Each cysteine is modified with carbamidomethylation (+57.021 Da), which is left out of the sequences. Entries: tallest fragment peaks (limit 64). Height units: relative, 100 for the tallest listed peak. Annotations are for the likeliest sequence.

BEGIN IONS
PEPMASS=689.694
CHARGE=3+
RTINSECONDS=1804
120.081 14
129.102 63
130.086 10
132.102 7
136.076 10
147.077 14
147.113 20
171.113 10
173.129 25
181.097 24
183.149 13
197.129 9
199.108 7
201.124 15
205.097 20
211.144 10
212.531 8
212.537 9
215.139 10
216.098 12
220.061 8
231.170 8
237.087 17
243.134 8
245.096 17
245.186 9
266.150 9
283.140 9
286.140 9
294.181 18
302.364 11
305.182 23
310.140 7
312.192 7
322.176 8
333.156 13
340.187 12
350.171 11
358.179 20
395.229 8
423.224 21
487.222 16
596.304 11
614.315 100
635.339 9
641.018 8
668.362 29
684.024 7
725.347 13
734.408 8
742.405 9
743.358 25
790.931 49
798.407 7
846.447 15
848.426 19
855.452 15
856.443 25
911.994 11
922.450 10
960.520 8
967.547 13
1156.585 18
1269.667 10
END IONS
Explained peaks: y1 +K at 147.113, y3 +SA at 305.182, y6 +PPD at 614.315, y7 +E at 743.358, y8 +I at 856.443, y11 +GDK at 1156.585, y12 +I at 1269.667, y12++ at 635.339, y14++ +TI at 742.405, y15++ +P at 790.931, y16++ +E at 855.452, y17++ +I at 911.994, y18++ +P at 960.520, b2 +M(ox)P at 245.096, b3 +I at 358.179, b4 +E at 487.222, b7 +PTI at 798.407, y1-H2O at 129.102, y1-NH3 at 130.086, y2-NH3 at 201.124, y6-H2O at 596.304, y7-H2O at 725.347, y16-H2O++ at 846.447, b2-CH4SO at 181.097, b3-CH4SO at 294.181, b4-CH4SO at 423.224, b7-CH4SO at 734.408, precursor-CH4SO+++ at 668.362, precursor-NH3+++ at 684.024, IG internal at 171.113, PI-CO internal at 183.149, TI-H2O internal at 197.129, PT internal at 199.108, PI internal at 211.144, TI internal at 215.139, IE internal at 243.134, IGD internal at 286.140, PPD internal at 310.140, PTI internal at 312.192, PIE-H2O internal at 322.176, PIE internal at 340.187
Sequence: M(ox)PIEPTIIGDKIEPPDSAK
P(correct): 99%
Not ruled out: none
Modified residues: oxidation on M1; Calculated monoisotopic mass: 2066.0606 Da; Bonds covered: 12 of 18

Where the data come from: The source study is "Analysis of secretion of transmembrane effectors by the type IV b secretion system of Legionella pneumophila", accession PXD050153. The sample was sourced from Legionella pneumophila. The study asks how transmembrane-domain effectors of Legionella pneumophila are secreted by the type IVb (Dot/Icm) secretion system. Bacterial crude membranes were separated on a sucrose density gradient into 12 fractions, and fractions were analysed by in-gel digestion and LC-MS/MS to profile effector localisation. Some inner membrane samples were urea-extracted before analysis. Cleavage enzyme: trypsin. Mass spectrometer: Q Exactive. Fragmentation method: HCD.